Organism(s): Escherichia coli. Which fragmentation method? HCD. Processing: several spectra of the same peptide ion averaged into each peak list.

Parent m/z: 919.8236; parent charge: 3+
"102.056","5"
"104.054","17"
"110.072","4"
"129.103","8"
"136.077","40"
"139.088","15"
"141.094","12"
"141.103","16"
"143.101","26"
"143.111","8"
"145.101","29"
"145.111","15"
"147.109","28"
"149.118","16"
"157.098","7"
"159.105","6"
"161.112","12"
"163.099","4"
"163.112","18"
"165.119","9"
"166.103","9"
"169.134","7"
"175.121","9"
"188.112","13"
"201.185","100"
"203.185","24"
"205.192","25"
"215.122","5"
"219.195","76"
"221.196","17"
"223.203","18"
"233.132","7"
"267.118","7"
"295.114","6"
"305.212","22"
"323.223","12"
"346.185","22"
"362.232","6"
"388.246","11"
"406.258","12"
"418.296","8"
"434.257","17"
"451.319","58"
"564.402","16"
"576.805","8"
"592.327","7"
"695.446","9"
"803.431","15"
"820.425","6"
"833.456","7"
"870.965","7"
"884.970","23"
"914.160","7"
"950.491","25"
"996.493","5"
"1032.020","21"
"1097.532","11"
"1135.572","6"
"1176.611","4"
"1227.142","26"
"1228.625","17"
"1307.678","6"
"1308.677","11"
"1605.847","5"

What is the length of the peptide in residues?
Residue count: 18.

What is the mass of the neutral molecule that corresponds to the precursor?
2756.449 Da, obtained as 3 × (m/z − 1.00728).

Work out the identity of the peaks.
y1: 451.319
y2: 564.402
y3: 695.446
y8: 1308.677
y17++: 1176.611
b1: 406.258
b3: 592.327
b6: 996.493
b7++: 576.805
b12: 1605.847
b12++: 803.431
b13++: 884.970
b14++: 950.491
b15++: 1032.020
b16++: 1097.532
b7-NH3: 1135.572
precursor-NH3+++: 914.160
imm. E: 102.056
imm. M: 104.054
imm. Y: 136.077
tag ion: 305.212

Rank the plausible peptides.
(+304.21)-TGEQFERPVTVGYMYMLK(+304.21)
Posterior probability: 0.99

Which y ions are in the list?
y1, y2, y3, y8 and y17.

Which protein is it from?
DNA-directed RNA polymerase subunit beta (rpoB, P0A8V2), residues 1217 to 1234.

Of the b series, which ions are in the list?
b1, b3, b6, b7, b12, b13, b14, b15 and b16.

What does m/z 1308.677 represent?
That's y8 at m/z 1308.677, in other words the last 8 residues (VGYMYMLK), charge 1+.